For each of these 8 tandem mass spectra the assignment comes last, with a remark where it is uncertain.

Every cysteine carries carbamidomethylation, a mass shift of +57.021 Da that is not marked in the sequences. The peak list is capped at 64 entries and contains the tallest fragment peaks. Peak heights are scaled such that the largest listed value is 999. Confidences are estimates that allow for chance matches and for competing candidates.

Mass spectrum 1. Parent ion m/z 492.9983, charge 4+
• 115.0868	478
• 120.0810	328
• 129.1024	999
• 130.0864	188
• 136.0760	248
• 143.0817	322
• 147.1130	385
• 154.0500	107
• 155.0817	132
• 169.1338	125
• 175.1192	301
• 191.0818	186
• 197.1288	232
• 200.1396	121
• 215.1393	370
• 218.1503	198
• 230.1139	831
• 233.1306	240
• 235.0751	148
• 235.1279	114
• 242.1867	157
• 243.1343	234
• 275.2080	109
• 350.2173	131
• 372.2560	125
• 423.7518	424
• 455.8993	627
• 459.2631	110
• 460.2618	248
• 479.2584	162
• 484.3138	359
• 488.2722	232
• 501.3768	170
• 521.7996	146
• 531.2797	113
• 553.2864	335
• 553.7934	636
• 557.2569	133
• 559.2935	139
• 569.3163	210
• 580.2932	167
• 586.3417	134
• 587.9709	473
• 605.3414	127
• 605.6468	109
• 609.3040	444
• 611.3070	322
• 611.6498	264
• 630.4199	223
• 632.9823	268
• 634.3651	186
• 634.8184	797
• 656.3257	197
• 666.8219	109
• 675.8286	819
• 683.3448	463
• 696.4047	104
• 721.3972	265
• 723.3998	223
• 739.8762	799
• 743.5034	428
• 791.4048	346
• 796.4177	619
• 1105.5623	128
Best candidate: AASM(ox)LKEDMEFLGPTRR via the M+1 peak, confident
Precursor neutral mass: 1967.964 Da (M+1 peak)
Assignments:
• 115.0868	478 "a2"
• 120.0810	328 "F immonium"
• 129.1024	999 "?"
• 130.0864	188 "?"
• 136.0760	248 "?"
• 143.0817	322 "b2"
• 147.1130	385 "?"
• 154.0500	107 "?"
• 155.0817	132 "int(GP)"
• 169.1338	125 "?"
• 175.1192	301 "y1"
• 191.0818	186 "?"
• 197.1288	232 "?"
• 200.1396	121 "?"
• 215.1393	370 "?"
• 218.1503	198 "?"
• 230.1139	831 "b3"
• 233.1306	240 "?"
• 235.0751	148 "int(SM(ox))"
• 235.1279	114 "?"
• 242.1867	157 "int(LK)"
• 243.1343	234 "?"
• 275.2080	109 "?"
• 350.2173	131 "y6++"
• 372.2560	125 "?"
• 423.7518	424 "y7++"
• 455.8993	627 "?"
• 459.2631	110 "?"
• 460.2618	248 "?"
• 479.2584	162 "?"
• 484.3138	359 "?"
• 488.2722	232 "y8++"
• 501.3768	170 "?"
• 521.7996	146 "?"
• 531.2797	113 "y13+++"
• 553.2864	335 "?"
• 553.7934	636 "y9++"
• 557.2569	133 "?"
• 559.2935	139 "?"
• 569.3163	210 "y5-NH3"
• 580.2932	167 "y14+++"
• 586.3417	134 "y5"
• 587.9709	473 "?"
• 605.3414	127 "?"
• 605.6468	109 "?"
• 609.3040	444 "y15+++"
• 611.3070	322 "y10++"
• 611.6498	264 "?"
• 630.4199	223 "?"
• 632.9823	268 "y16+++"
• 634.3651	186 "?"
• 634.8184	797 "?"
• 656.3257	197 "?"
• 666.8219	109 "y11-H2O++"
• 675.8286	819 "y11++"
• 683.3448	463 "?"
• 696.4047	104 "?"
• 721.3972	265 "?"
• 723.3998	223 "?"
• 739.8762	799 "y12++"
• 743.5034	428 "?"
• 791.4048	346 "?"
• 796.4177	619 "y13++"
• 1105.5623	128 "?"

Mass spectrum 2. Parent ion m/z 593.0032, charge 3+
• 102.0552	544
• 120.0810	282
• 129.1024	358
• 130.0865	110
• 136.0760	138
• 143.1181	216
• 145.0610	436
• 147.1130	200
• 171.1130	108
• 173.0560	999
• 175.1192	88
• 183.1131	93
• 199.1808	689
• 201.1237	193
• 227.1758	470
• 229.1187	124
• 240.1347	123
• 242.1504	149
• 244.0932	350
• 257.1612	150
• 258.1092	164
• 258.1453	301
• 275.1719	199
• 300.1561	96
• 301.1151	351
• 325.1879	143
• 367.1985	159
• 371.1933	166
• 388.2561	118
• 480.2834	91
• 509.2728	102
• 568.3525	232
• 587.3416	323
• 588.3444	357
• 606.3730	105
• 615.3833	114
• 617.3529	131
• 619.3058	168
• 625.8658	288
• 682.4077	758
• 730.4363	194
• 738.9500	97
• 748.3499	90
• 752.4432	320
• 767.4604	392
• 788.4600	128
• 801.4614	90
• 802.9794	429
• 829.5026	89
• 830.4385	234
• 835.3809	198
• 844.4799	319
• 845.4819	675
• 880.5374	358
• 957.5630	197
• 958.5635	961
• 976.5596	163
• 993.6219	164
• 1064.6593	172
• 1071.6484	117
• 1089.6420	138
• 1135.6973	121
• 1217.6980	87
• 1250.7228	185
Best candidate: (ac)-EAGILDAAIKHNLIQK via the M+1 peak, fairly confident
Precursor neutral mass: 1775.988 Da (M+1 peak)
Assignments:
• 102.0552	544 "E immonium"
• 120.0810	282 "?"
• 129.1024	358 "y1-H2O"
• 130.0865	110 "y1-NH3"
• 136.0760	138 "?"
• 143.1181	216 "?"
• 145.0610	436 "?"
• 147.1130	200 "y1"
• 171.1130	108 "?"
• 173.0560	999 "?"
• 175.1192	88 "?"
• 183.1131	93 "?"
• 199.1808	689 "?"
• 201.1237	193 "?"
• 227.1758	470 "?"
• 229.1187	124 "?"
• 240.1347	123 "?"
• 242.1504	149 "int(AGI)"
• 244.0932	350 "?"
• 257.1612	150 "y2-H2O"
• 258.1092	164 "int(DAA)"
• 258.1453	301 "y2-NH3"
• 275.1719	199 "y2"
• 300.1561	96 "int(LDA)"
• 301.1151	351 "?"
• 325.1879	143 "?"
• 367.1985	159 "?"
• 371.1933	166 "int(LDAA)"
• 388.2561	118 "y3"
• 480.2834	91 "?"
• 509.2728	102 "?"
• 568.3525	232 "y10++"
• 587.3416	323 "?"
• 588.3444	357 "?"
• 606.3730	105 "?"
• 615.3833	114 "y5"
• 617.3529	131 "y11-NH3++"
• 619.3058	168 "?"
• 625.8658	288 "y11++"
• 682.4077	758 "y12++"
• 730.4363	194 "y13-NH3++"
• 738.9500	97 "y13++"
• 748.3499	90 "?"
• 752.4432	320 "y6"
• 767.4604	392 "y14++"
• 788.4600	128 "?"
• 801.4614	90 "?"
• 802.9794	429 "y15++"
• 829.5026	89 "?"
• 830.4385	234 "?"
• 835.3809	198 "?"
• 844.4799	319 "?"
• 845.4819	675 "?"
• 880.5374	358 "y7"
• 957.5630	197 "?"
• 958.5635	961 "?"
• 976.5596	163 "?"
• 993.6219	164 "y8"
• 1064.6593	172 "y9"
• 1071.6484	117 "?"
• 1089.6420	138 "?"
• 1135.6973	121 "y10"
• 1217.6980	87 "?"
• 1250.7228	185 "y11"

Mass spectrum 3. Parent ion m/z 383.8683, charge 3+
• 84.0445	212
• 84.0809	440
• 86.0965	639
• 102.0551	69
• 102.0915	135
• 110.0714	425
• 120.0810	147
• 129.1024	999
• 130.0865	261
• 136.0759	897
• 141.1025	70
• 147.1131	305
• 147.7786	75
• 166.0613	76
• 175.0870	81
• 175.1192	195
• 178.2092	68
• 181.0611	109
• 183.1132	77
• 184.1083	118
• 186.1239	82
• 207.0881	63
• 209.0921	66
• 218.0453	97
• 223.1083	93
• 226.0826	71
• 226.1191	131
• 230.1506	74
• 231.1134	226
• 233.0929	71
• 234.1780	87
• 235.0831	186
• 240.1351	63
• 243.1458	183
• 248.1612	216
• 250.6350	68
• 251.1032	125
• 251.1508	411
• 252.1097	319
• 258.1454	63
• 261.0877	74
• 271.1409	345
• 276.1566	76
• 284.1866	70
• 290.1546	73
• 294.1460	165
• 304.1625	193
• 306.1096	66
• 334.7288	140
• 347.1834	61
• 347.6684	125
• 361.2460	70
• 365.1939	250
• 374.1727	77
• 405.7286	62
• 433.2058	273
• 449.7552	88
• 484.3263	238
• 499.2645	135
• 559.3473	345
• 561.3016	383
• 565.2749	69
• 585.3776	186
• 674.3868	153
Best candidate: unassigned
Precursor neutral mass: 1148.583 Da

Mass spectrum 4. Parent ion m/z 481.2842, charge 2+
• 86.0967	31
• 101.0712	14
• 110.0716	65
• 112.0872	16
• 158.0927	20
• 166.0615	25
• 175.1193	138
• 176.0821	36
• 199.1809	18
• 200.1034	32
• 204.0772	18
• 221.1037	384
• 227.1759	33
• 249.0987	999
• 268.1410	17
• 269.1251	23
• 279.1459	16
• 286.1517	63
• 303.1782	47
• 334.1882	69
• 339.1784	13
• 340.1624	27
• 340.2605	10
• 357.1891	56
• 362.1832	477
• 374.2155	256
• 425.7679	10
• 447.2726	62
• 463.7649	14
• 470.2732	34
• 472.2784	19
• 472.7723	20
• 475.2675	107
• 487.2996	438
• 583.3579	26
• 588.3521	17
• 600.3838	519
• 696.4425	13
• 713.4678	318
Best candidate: (pyro)-EHLLLAQR, confident
Precursor neutral mass: 960.554 Da
Assignments:
• 86.0967	31 "L/I immonium"
• 101.0712	14 "Q immonium"
• 110.0716	65 "H immonium"
• 112.0872	16 "R-NH3 immonium"
• 158.0927	20 "y1-NH3"
• 166.0615	25 "?"
• 175.1193	138 "y1"
• 176.0821	36 "?"
• 199.1809	18 "int(LL-CO)"
• 200.1034	32 "int(AQ)"
• 204.0772	18 "?"
• 221.1037	384 "a2"
• 227.1759	33 "int(LL)"
• 249.0987	999 "b2"
• 268.1410	17 "?"
• 269.1251	23 "?"
• 279.1459	16 "?"
• 286.1517	63 "y2-NH3"
• 303.1782	47 "y2"
• 334.1882	69 "a3"
• 339.1784	13 "?"
• 340.1624	27 "?"
• 340.2605	10 "int(LLL)"
• 357.1891	56 "y3-NH3"
• 362.1832	477 "b3"
• 374.2155	256 "y3"
• 425.7679	10 "y7++"
• 447.2726	62 "a4"
• 463.7649	14 "?"
• 470.2732	34 "y4-NH3"
• 472.2784	19 "precursor-H2O++"
• 472.7723	20 "precursor-NH3++"
• 475.2675	107 "b4"
• 487.2996	438 "y4"
• 583.3579	26 "y5-NH3"
• 588.3521	17 "b5"
• 600.3838	519 "y5"
• 696.4425	13 "y6-NH3"
• 713.4678	318 "y6"

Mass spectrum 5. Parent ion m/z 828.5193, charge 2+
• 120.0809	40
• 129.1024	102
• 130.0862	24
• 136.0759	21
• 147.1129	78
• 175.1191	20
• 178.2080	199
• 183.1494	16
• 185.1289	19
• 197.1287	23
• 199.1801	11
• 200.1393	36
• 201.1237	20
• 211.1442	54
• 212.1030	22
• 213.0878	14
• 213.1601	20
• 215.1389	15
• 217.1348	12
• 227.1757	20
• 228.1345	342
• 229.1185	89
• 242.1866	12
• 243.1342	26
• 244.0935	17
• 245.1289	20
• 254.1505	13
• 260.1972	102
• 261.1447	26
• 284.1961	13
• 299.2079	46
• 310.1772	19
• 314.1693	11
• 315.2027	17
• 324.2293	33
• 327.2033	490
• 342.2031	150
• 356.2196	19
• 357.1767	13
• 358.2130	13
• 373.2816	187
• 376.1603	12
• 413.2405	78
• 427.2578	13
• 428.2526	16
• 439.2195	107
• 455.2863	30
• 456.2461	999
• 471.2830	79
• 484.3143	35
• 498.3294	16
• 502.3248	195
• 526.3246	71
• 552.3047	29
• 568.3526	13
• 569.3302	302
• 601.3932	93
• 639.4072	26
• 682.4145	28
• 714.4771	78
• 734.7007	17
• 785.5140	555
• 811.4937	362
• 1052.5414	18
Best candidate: (ac)-GKEFLVLLLIDIIK, confident
Precursor neutral mass: 1655.024 Da
Assignments:
• 120.0809	40 "F immonium"
• 129.1024	102 "y1-H2O"
• 130.0862	24 "y1-NH3"
• 136.0759	21 "?"
• 147.1129	78 "y1"
• 175.1191	20 "?"
• 178.2080	199 "?"
• 183.1494	16 "?"
• 185.1289	19 "?"
• 197.1287	23 "?"
• 199.1801	11 "?"
• 200.1393	36 "a2"
• 201.1237	20 "?"
• 211.1442	54 "?"
• 212.1030	22 "?"
• 213.0878	14 "?"
• 213.1601	20 "?"
• 215.1389	15 "?"
• 217.1348	12 "?"
• 227.1757	20 "?"
• 228.1345	342 "b2"
• 229.1185	89 "?"
• 242.1866	12 "y2-H2O"
• 243.1342	26 "?"
• 244.0935	17 "?"
• 245.1289	20 "?"
• 254.1505	13 "?"
• 260.1972	102 "y2"
• 261.1447	26 "?"
• 284.1961	13 "?"
• 299.2079	46 "?"
• 310.1772	19 "?"
• 314.1693	11 "?"
• 315.2027	17 "?"
• 324.2293	33 "?"
• 327.2033	490 "?"
• 342.2031	150 "int(LID)"
• 356.2196	19 "?"
• 357.1767	13 "b3"
• 358.2130	13 "?"
• 373.2816	187 "y3"
• 376.1603	12 "?"
• 413.2405	78 "?"
• 427.2578	13 "?"
• 428.2526	16 "?"
• 439.2195	107 "?"
• 455.2863	30 "int(LLID)"
• 456.2461	999 "?"
• 471.2830	79 "y4-NH3"
• 484.3143	35 "?"
• 498.3294	16 "?"
• 502.3248	195 "?"
• 526.3246	71 "?"
• 552.3047	29 "?"
• 568.3526	13 "?"
• 569.3302	302 "?"
• 601.3932	93 "y5"
• 639.4072	26 "?"
• 682.4145	28 "?"
• 714.4771	78 "y6"
• 734.7007	17 "?"
• 785.5140	555 "?"
• 811.4937	362 "?"
• 1052.5414	18 "?"

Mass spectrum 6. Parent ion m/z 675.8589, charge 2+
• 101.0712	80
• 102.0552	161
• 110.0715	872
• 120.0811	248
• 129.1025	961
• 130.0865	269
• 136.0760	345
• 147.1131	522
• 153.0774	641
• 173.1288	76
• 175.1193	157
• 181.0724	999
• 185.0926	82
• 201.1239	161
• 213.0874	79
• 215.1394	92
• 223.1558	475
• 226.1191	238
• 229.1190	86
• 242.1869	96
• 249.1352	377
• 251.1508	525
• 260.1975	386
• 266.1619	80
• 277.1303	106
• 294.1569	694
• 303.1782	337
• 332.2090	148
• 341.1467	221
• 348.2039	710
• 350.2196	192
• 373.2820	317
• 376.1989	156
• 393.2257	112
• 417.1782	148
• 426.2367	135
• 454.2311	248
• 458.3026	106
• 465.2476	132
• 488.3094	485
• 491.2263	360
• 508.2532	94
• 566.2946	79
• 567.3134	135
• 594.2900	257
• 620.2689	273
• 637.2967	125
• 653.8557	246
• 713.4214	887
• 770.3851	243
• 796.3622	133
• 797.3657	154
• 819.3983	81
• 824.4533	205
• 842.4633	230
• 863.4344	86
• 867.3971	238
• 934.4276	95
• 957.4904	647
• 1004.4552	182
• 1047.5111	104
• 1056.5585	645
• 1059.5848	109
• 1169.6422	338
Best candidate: (ac)-HLVDEPQN(deam)LIK via the M+2 peak, fairly confident
Precursor neutral mass: 1349.703 Da (M+2 peak)
Assignments:
• 101.0712	80 "Q immonium"
• 102.0552	161 "E immonium"
• 110.0715	872 "H immonium"
• 120.0811	248 "?"
• 129.1025	961 "y1-H2O"
• 130.0865	269 "y1-NH3"
• 136.0760	345 "?"
• 147.1131	522 "y1"
• 153.0774	641 "?"
• 173.1288	76 "?"
• 175.1193	157 "?"
• 181.0724	999 "?"
• 185.0926	82 "?"
• 201.1239	161 "?"
• 213.0874	79 "?"
• 215.1394	92 "?"
• 223.1558	475 "?"
• 226.1191	238 "?"
• 229.1190	86 "?"
• 242.1869	96 "y2-H2O"
• 249.1352	377 "?"
• 251.1508	525 "?"
• 260.1975	386 "y2"
• 266.1619	80 "?"
• 277.1303	106 "?"
• 294.1569	694 "?"
• 303.1782	337 "?"
• 332.2090	148 "?"
• 341.1467	221 "int(PQN(deam))"
• 348.2039	710 "?"
• 350.2196	192 "?"
• 373.2820	317 "y3"
• 376.1989	156 "?"
• 393.2257	112 "?"
• 417.1782	148 "?"
• 426.2367	135 "?"
• 454.2311	248 "int(PQN(deam)L)"
• 458.3026	106 "?"
• 465.2476	132 "?"
• 488.3094	485 "y4"
• 491.2263	360 "?"
• 508.2532	94 "?"
• 566.2946	79 "?"
• 567.3134	135 "int(PQN(deam)LI)"
• 594.2900	257 "?"
• 620.2689	273 "?"
• 637.2967	125 "?"
• 653.8557	246 "?"
• 713.4214	887 "y6"
• 770.3851	243 "?"
• 796.3622	133 "?"
• 797.3657	154 "?"
• 819.3983	81 "?"
• 824.4533	205 "y7-H2O"
• 842.4633	230 "y7"
• 863.4344	86 "?"
• 867.3971	238 "?"
• 934.4276	95 "?"
• 957.4904	647 "y8"
• 1004.4552	182 "?"
• 1047.5111	104 "?"
• 1056.5585	645 "y9"
• 1059.5848	109 "?"
• 1169.6422	338 "y10"

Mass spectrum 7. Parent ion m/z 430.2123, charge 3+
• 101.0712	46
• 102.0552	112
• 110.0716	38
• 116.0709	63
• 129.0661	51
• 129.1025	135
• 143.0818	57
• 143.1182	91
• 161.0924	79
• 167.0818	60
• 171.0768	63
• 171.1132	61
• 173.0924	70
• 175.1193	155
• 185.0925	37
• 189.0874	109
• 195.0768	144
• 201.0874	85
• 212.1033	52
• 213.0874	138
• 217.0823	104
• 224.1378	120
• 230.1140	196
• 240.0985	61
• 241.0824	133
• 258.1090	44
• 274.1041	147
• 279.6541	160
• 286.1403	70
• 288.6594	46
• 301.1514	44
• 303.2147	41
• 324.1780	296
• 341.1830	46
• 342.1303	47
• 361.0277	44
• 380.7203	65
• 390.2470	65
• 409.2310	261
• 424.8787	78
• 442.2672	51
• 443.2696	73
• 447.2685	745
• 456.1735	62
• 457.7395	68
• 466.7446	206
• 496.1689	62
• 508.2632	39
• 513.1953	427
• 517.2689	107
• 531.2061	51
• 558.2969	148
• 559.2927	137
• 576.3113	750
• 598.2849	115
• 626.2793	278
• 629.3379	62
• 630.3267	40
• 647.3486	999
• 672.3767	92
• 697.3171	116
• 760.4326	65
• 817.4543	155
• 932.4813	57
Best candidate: (ac)-KYNKAIESLT(ph), leaning / (ac)-KYNKAIES(ph)LT, doubtful
The peaks do not settle the modification site.
Precursor neutral mass: 1287.615 Da
Assignments for the leading candidate:
• 101.0712	46 "?"
• 102.0552	112 "y1-H3PO4"
• 110.0716	38 "?"
• 116.0709	63 "?"
• 129.0661	51 "?"
• 129.1025	135 "?"
• 143.0818	57 "?"
• 143.1182	91 "a1"
• 161.0924	79 "?"
• 167.0818	60 "?"
• 171.0768	63 "?"
• 171.1132	61 "b1"
• 173.0924	70 "?"
• 175.1193	155 "?"
• 185.0925	37 "?"
• 189.0874	109 "?"
• 195.0768	144 "?"
• 201.0874	85 "?"
• 212.1033	52 "?"
• 213.0874	138 "?"
• 217.0823	104 "?"
• 224.1378	120 "?"
• 230.1140	196 "?"
• 240.0985	61 "?"
• 241.0824	133 "?"
• 258.1090	44 "?"
• 274.1041	147 "?"
• 279.6541	160 "b4-H2O++"
• 286.1403	70 "?"
• 288.6594	46 "b4++"
• 301.1514	44 "?"
• 303.2147	41 "?"
• 324.1780	296 "b5++"
• 341.1830	46 "?"
• 342.1303	47 "?"
• 361.0277	44 "?"
• 380.7203	65 "b6++"
• 390.2470	65 "?"
• 409.2310	261 "?"
• 424.8787	78 "?"
• 442.2672	51 "int(KAIE)"
• 443.2696	73 "?"
• 447.2685	745 "?"
• 456.1735	62 "?"
• 457.7395	68 "?"
• 466.7446	206 "?"
• 496.1689	62 "?"
• 508.2632	39 "?"
• 513.1953	427 "?"
• 517.2689	107 "?"
• 531.2061	51 "?"
• 558.2969	148 "b4-H2O"
• 559.2927	137 "?"
• 576.3113	750 "b4"
• 598.2849	115 "?"
• 626.2793	278 "?"
• 629.3379	62 "b5-H2O"
• 630.3267	40 "b5-NH3"
• 647.3486	999 "b5"
• 672.3767	92 "?"
• 697.3171	116 "?"
• 760.4326	65 "b6"
• 817.4543	155 "?"
• 932.4813	57 "?"

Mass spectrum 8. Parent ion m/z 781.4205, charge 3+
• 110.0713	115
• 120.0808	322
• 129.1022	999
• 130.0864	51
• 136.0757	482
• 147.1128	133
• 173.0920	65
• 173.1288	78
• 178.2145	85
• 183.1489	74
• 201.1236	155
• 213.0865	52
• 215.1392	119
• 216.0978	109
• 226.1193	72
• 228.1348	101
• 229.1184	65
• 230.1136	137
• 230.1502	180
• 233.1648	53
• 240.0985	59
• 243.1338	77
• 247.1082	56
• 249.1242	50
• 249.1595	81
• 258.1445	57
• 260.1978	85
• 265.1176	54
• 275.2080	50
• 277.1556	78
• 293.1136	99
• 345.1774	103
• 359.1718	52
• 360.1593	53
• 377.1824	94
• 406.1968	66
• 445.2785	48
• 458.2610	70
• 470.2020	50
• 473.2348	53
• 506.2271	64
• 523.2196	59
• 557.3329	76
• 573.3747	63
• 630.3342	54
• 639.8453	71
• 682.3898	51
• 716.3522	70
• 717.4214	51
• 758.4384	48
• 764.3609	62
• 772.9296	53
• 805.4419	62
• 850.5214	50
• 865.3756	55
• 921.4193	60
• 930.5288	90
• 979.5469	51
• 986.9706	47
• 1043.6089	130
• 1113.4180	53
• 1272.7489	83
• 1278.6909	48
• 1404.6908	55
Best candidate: none found
Precursor neutral mass: 2341.240 Da

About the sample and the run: In terms of species, the sample is from Borreliella burgdorferi.